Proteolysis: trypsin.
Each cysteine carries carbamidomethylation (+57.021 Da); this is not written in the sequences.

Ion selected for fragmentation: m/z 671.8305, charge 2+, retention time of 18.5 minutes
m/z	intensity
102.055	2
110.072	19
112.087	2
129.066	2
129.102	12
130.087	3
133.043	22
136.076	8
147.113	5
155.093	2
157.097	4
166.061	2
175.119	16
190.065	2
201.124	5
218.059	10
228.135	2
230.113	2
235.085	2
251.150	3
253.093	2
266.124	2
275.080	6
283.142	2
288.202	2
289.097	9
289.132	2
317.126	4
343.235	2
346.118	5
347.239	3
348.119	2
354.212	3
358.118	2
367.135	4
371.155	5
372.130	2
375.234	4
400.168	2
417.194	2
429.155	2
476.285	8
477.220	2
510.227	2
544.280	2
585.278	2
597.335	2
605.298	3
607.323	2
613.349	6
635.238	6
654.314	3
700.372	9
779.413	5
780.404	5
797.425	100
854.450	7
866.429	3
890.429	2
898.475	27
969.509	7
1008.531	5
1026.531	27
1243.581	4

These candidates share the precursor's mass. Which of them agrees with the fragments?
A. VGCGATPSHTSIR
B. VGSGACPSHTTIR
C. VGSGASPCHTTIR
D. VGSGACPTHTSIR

Choice A, VGCGATPSHTSIR. Number of matched b and y ions: 12 for A, 4 for B, 4 for C and 7 for D.

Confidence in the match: 0.99
Assignments: y(1) at 175.119; y(2) at 288.202; y(3) at 375.234; y(4) at 476.285; y(6) at 700.372; y(7) at 797.425; y(8) at 898.475; y(9) at 969.509; y(10) at 1026.531; y(12) at 1243.581; b(2) at 157.097; b(3) at 317.126; y(7)-H2O at 779.413; y(7)-NH3 at 780.404; a(2) at 129.102; a(3) at 289.132; GA internal at 129.066; GC-CO internal at 190.065; SI internal at 201.124; GC internal at 218.059; GAT internal at 230.113; GCG internal at 275.080; CGA internal at 289.097; GCGA internal at 346.118; PSHTS internal at 510.227; imm H at 110.072; imm R-NH3 at 112.087; imm C(cam) at 133.043